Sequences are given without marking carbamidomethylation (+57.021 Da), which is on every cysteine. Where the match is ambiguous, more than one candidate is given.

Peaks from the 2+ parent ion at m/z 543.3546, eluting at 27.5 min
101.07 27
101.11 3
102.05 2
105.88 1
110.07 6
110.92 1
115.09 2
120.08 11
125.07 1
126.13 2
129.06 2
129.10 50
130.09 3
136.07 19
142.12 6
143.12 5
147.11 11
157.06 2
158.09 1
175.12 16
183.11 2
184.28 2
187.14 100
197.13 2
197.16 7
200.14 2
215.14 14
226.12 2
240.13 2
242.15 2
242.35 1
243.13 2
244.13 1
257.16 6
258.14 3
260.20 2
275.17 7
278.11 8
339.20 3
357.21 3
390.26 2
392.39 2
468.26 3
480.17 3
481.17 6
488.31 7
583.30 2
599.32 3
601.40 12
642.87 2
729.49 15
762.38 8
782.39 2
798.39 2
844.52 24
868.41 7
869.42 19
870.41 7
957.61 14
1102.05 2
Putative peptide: KLDKLTVLR
Probability: 99%
Also possible: n/a
Chemical formula: C49H92N14O13
Precursor mass error: -2.0 ppm
Cleavages seen: 6 of 8
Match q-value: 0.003
Observed mass: 1084.695 Da
Peak labels:
m/z 101.11: a1
m/z 158.09: y1-NH3
m/z 175.12: y1
m/z 339.20: b3-H2O
m/z 357.21: b3
m/z 488.31: y4
m/z 601.40: y5
m/z 729.49: y6
m/z 844.52: y7
m/z 957.61: y8

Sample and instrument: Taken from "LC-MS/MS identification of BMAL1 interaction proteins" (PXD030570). Sample: Homo sapiens. Cleaved with trypsin. Fragment spectra were generated by HCD and measured on Q Exactive.